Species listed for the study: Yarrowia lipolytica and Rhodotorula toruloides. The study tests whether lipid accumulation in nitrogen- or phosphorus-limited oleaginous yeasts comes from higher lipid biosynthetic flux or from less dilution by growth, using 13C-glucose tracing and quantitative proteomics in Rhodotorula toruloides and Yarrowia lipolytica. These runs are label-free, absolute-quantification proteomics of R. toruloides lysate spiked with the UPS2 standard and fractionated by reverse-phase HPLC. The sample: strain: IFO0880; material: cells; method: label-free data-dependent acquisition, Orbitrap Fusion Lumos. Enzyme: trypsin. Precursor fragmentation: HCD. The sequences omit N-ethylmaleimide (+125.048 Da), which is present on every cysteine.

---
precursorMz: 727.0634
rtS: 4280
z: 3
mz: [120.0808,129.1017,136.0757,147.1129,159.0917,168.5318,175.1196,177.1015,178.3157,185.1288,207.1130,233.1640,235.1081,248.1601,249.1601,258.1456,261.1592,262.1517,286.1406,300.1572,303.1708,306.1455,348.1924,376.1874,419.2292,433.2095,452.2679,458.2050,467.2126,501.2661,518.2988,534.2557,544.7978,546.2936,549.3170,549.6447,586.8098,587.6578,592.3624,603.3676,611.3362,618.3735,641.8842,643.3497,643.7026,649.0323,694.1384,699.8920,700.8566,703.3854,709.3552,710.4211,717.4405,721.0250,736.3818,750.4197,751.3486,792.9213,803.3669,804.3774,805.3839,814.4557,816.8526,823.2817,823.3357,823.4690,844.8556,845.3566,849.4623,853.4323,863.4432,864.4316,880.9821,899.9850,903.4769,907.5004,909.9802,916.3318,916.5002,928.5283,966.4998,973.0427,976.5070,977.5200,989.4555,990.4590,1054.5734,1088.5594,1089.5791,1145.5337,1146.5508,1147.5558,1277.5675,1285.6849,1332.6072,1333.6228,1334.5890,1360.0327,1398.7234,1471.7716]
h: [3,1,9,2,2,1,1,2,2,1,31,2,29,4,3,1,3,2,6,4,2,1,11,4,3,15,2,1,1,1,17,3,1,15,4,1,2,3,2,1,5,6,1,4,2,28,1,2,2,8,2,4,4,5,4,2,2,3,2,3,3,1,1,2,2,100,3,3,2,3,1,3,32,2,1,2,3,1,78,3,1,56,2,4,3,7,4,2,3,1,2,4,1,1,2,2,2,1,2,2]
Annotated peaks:
  147.1129 y1
  248.1601 y2
  603.3676 y5
  928.5283 y8
  592.3624 y10 2+
  641.8842 y11 2+
  710.4211 y12 2+
  823.4690 y14 2+
  880.9821 y15 2+
  916.5002 y16 2+
  611.3362 y16 3+
  973.0427 y17 2+
  649.0323 y17 3+
  1054.5734 y18 2+
  703.3854 y18 3+
  235.1081 b2
  348.1924 b3
  419.2292 b4
  534.2557 b5
  853.4323 b15 2+
  909.9802 b16 2+
  129.1017 y1-H2O
  814.4557 y7-NH3
  907.5004 y16-H2O 2+
  207.1130 a2
  185.1288 internal IA
  300.1572 internal IAD
  136.0757 immonium Y
Call: AYIADPEHVRVPVEELLTK (prob. 0.99)
Calculated monoisotopic mass: 2178.1685 Da
Share of listed intensity explained: 67%
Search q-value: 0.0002
Source protein: Lincomycin-condensing protein lmbA (FGENESH: predicted gene_12.279, A0A0K3CMQ4)
Protein positions: 340-358
Taxon: Rhodotorula toruloides
Likely co-fragmented peptide: RAPPPVVQGEGVWCALESR, charge 3, m/z 726.04; its peaks: y1 175.1196, y2 262.1517, b6 618.3735, b7 717.4405, y6 803.3669, y7 989.4555